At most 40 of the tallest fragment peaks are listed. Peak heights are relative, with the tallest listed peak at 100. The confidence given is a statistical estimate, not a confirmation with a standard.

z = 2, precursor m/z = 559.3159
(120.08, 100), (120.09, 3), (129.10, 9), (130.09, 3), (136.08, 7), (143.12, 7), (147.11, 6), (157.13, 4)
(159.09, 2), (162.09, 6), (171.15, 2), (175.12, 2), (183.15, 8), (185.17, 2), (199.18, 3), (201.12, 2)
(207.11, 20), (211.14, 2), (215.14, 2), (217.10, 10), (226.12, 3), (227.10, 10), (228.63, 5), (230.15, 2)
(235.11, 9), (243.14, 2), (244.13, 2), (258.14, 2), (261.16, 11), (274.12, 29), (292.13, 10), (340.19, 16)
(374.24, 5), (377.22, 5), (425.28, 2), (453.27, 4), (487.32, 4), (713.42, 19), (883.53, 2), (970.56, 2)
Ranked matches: {"FSGLPELINK": 0.99}
Modifications: none
Molecular formula: C52H84N12O15
Intensity explained: 83%
Bond coverage: 8 of 9
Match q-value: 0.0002
Protein: Maltase-glucoamylase (MGAM, A0A8V0XE23)
Order not fixed by the main ion series: P5-E6
Peak assignments:
(120.08, 100) (Imm-F), (120.09, 3) (?), (129.10, 9) (y1-H2O+), (130.09, 3) (y1-NH3+), (136.08, 7) (?), (143.12, 7) (?), (147.11, 6) (y1+), (157.13, 4) (?)
(159.09, 2) (?), (162.09, 6) (?), (171.15, 2) (?), (175.12, 2) (?), (183.15, 8) (internal LP-CO), (185.17, 2) (?), (199.18, 3) (?), (201.12, 2) (?)
(207.11, 20) (a2+), (211.14, 2) (internal LP), (215.14, 2) (?), (217.10, 10) (b2-H2O+), (226.12, 3) (?), (227.10, 10) (internal PE), (228.63, 5) (?), (230.15, 2) (?)
(235.11, 9) (b2+), (243.14, 2) (?), (244.13, 2) (y2-NH3+), (258.14, 2) (internal SGL), (261.16, 11) (y2+), (274.12, 29) (b3-H2O+), (292.13, 10) (b3+), (340.19, 16) (internal LPE)
(374.24, 5) (y3+), (377.22, 5) (?), (425.28, 2) (?), (453.27, 4) (internal LPEL), (487.32, 4) (y4+), (713.42, 19) (y6+), (883.53, 2) (y8+), (970.56, 2) (y9+)

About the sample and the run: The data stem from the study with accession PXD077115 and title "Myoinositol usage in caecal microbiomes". In terms of species, the sample is from Gallus gallus. The sample: material: enrichment culture cell pellet from caecal digesta; treatment: 13C-labelled myo-inositol, 1 mM; dose: 1 mM; time: 8 hour incubation; medium: anaerobic minimal medium, 39 °C. For digestion, trypsin was used. MS/MS on Q Exactive HF, fragmentation by HCD.